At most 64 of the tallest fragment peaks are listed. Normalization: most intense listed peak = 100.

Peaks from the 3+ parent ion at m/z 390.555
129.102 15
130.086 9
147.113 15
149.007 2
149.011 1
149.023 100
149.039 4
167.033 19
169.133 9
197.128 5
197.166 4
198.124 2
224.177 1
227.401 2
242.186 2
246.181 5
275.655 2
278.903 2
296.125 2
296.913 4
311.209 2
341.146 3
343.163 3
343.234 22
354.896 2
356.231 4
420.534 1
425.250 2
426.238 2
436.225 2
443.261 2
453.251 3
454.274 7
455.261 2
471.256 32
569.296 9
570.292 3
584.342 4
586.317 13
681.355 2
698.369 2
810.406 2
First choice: KINDLNEPVK (99%)
PTMs: none; Explained intensity: 43%; Cleavages seen: 7 of 9; Species: Streptococcus pneumoniae; Neutral mass: 1168.643 Da
Explained peaks:
mz,ion
147.113,y1
246.181,y2
343.234,y3
586.317,y5
242.186,b2
356.231,b3
471.256,b4
584.342,b5
129.102,y1-H2O
130.086,y1-NH3
569.296,y5-NH3
224.177,b2-H2O
681.355,b6-NH3
810.406,b7-NH3
443.261,a4
341.146,internal-NEP
343.163,internal-IND

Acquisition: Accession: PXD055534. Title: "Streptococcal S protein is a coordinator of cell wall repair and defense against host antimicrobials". Source species: Streptococcus pneumoniae D39. Recorded for this sample: strain: D39; material: cell lysate; medium: C+Y medium; time: exponential phase (OD600 0.2); extract: GFP-Trap pull-down. Protease: trypsin. MS/MS acquired on Orbitrap Exploris 480.